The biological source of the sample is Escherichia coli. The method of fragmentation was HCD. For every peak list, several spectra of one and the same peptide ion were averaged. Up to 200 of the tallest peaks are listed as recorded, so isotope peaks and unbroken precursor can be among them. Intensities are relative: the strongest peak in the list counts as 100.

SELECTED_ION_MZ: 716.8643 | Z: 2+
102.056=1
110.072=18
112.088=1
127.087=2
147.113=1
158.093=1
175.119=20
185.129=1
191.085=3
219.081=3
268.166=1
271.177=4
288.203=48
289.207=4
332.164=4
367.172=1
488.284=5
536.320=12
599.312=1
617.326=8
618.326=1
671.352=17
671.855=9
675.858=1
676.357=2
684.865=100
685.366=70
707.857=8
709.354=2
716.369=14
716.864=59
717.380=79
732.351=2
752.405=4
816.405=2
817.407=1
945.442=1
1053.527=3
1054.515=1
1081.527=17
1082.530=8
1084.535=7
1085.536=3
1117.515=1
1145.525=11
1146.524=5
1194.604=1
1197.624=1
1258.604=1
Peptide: M(ox)ALGGVRDEAEIR
Conf.: secure
Competing matches: none
PTMs: oxidation on M1
Matched intensity: 71%
Bond coverage: 7 of 12
Source protein: Lon protease (lon, P0A9M0)
Location: 380-392
Taxon: Escherichia coli
Order not fixed by the main ion series: M1-A2, G4-R7, A10-E11
Fragment annotation: 175.119 is y1 +R, 288.203 is y2 +I, 488.284 is y4 +AE, 617.326 is y5 +E, 732.351 is y6 +D, 219.081 is b2 +M(ox)A, 332.164 is b3 +L, 816.405 is b8, 945.442 is b9 +E, 1145.525 is b11 +AE, 1258.604 is b12 +I, 158.093 is y1-NH3, 271.177 is y2-NH3, 599.312 is y5-H2O, 1084.535 is y10-NH3, 1197.624 is y11-NH3, 268.166 is b3-CH4SO, 752.405 is b8-CH4SO, 1081.527 is b11-CH4SO, 1194.604 is b12-CH4SO, 191.085 is a2, 684.865 is parent-CH4SO²⁺, 707.857 is parent-H2O²⁺, 716.864 is parent²⁺, 185.129 is AL internal, 102.056 is immonium E, 112.088 is immonium R-NH3, 289.207 is y2 isotope, 618.326 is y5 isotope, 685.366 is parent-CH4SO²⁺ isotope, 817.407 is b8 isotope, 1082.530 is b11-CH4SO isotope, 1085.536 is y10-NH3 isotope, 1146.524 is b11 isotope